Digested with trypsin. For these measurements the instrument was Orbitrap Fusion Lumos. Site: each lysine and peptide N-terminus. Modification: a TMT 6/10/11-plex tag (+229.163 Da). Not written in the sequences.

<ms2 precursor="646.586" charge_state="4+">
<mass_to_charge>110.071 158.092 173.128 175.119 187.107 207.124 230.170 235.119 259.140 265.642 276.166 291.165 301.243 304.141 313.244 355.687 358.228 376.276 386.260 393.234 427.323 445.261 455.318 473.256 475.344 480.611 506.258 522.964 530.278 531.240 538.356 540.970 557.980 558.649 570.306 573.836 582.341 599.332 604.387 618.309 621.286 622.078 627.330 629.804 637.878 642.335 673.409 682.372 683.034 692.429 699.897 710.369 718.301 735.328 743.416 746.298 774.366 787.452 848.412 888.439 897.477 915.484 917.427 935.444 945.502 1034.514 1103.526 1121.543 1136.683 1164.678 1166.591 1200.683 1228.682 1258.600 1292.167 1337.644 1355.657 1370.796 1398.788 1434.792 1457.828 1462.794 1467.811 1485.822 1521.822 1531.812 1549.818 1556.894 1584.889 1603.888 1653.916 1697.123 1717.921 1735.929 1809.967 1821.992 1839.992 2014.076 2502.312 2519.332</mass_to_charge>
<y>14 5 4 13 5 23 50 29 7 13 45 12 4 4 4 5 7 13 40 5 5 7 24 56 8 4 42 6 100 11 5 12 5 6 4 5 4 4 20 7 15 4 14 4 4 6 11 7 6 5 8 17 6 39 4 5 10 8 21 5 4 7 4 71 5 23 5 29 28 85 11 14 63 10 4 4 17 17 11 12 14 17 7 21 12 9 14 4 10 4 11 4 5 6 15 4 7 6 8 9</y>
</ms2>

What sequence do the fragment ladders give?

In neutral form, the 4+ precursor at m/z 646.586 has a mass of 2582.315 Da.

Start at 19.018 (water plus a proton) and follow the y series from the C-terminus:
y1 175.119: +156.101 = R
y2 276.166: +101.047 = T
y4 506.258: +230.092 = possibly E + T, or M + V (order not shown)
y5 621.286: +115.028 = D
y6 735.328: +114.042 = N
y7 848.412: +113.084 = L/I
y8 935.444: +87.032 = S
y9 1034.514: +99.070 = V
y10 1121.543: +87.029 = S
y11 1258.600: +137.057 = H
y12 1355.657: +97.057 = P
y14 1809.967: +454.310 = possibly K(+229.16) + P (order not shown)
From the last y ion to the intact peptide (MH+): 773.36 = a stretch of undetermined residues

Here is the b series, read from the N-terminus and starting from a proton (1.007):
b1 358.228: +357.221 = Q with the terminal +229.16
b2 473.256: +115.028 = D
b3 530.278: +57.022 = G
b4 627.330: +97.052 = P
b5 774.366: +147.036 = M(+15.99)
b7 1228.682: +454.316 = possibly K(+229.16) + P (order not shown)
b9 1462.794: +234.112 = possibly A + Y, or F + S, or H + P (order not shown)
b10 1549.818: +87.024 = S
b12 1735.929: +186.111 = possibly S + V (order not shown)

The steps fix QDGPM(ox)<454.316>PHSVSLND<230.092>TR, where a mass stands for residues that they leave open. L is written for L/I.

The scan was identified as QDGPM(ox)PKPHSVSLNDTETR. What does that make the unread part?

The gap of 454.316 is PK(tmt), calculated 454.311.
The gap of 230.092 is TE, calculated 230.090.
Its calculated mass is 2582.316 Da, and the precursor gives 2582.315.

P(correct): 0.99
Assignments:
175.119 y1
276.166 y2
506.258 y4
621.286 y5
735.328 y6
848.412 y7
935.444 y8
1034.514 y9
1121.543 y10
1258.600 y11
629.804 y11++
1355.657 y12
1809.967 y14
358.228 b1
473.256 b2
530.278 b3
627.330 b4
774.366 b5
1228.682 b7
1462.794 b9
1549.818 b10
1735.929 b12
158.092 y1-NH3
259.140 y2-NH3
718.301 y6-NH3
917.427 y8-H2O
1103.526 y10-H2O
1337.644 y12-H2O
710.369 b5-CH4SO
1164.678 b7-CH4SO
1398.788 b9-CH4SO
1485.822 b10-CH4SO
1531.812 b10-H2O
1584.889 b11-CH4SO
1717.921 b12-H2O
2014.076 b15-CH4SO
445.261 a2
599.332 a4
1200.683 a7
1434.792 a9
1521.822 a10
642.335 precursor-NH3++++
1292.167 precursor++
187.107 int SV
207.124 int PH-CO
235.119 int PH
427.323 int PK-CO
455.318 int PK
110.071 imm H
230.170 tag ion